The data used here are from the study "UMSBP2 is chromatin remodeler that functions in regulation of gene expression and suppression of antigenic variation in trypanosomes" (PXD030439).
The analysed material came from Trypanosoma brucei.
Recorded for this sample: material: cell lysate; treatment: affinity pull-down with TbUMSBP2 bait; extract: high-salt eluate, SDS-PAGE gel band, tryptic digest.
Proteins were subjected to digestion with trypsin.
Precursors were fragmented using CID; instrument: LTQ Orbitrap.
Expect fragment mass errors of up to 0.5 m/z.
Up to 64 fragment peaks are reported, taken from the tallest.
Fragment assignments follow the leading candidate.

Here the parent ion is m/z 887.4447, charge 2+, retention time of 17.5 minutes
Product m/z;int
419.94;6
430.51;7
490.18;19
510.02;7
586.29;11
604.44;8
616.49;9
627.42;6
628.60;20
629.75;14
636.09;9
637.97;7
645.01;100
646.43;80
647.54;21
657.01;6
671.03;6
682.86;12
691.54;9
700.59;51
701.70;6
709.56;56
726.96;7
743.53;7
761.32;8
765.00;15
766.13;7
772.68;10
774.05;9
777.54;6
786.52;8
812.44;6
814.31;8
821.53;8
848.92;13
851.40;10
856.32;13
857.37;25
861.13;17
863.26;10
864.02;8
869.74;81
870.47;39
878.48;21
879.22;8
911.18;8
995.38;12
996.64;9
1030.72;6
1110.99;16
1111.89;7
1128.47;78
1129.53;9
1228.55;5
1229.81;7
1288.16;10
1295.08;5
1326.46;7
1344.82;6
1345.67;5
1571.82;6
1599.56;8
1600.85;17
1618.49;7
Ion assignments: y5 646.43 | y6 761.32 | y11^2 616.49 | y12^2 645.01 | y13^2 709.56 | y14^2 774.05 | b11 1128.47 | b15 1599.56 | y6-H2O 743.53 | y13-H2O^2 700.59 | y14-H2O^2 765.00 | b10-H2O 995.38 | b13-H2O 1326.46 | a15 1571.82 | prec-H2O^2 878.48 | prec-NH3^2 879.22 | y5 iso1 647.54 | b11 iso1 1129.53
Putative peptide: VKEEGLGGNEDSERVR (firm)
Modified residues: none | Chemical formula: C71H120N24O29 | Monoisotopic mass: 1772.8653 Da | Organism: Trypanosoma brucei | Order taken from the database: V1-K2, L6-E10, S12-V15